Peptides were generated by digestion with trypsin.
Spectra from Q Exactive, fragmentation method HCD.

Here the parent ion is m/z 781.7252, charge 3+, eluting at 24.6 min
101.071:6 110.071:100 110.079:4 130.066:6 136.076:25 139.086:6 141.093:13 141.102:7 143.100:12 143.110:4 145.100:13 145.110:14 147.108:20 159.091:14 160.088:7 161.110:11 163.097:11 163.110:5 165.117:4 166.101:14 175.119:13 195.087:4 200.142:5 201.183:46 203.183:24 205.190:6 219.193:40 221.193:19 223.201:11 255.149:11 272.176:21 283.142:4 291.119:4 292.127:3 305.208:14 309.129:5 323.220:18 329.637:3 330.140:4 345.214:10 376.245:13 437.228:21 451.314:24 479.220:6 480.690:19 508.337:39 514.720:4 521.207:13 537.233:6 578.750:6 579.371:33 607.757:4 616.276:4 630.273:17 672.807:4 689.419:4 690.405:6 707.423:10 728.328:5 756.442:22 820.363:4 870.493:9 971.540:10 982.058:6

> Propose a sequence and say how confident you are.
1. WLHGNPDHMGNITYQAGK(+304.21) - very strong, 99%

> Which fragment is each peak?
101.07 -> Imm-Q | 110.07 -> Imm-H | 136.08 -> Imm-Y | 159.09 -> Imm-W | 195.09 -> internal HG | 272.18 -> a2 | 292.13 -> internal YQ | 309.13 -> internal HGN | 437.23 -> b3 | 451.31 -> y1 | 479.22 -> b8++ | 508.34 -> y2 | 579.37 -> y3 | 630.27 -> b11++ | 689.42 -> y4-H2O | 690.41 -> y4-NH3 | 707.42 -> y4 | 728.33 -> b13-H2O++ | 820.36 -> b7 | 870.49 -> y5 | 971.54 -> y6

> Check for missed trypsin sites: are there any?
No, none.

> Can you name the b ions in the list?
b3, b7, b8 and b11.

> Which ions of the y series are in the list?
y1, y2, y3, y4, y5 and y6.

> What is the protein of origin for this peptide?
Uncharacterized protein (PCOR1329_LOCUS34936, A0ABN9T368, Prorocentrum cordatum), residues 174 to 191.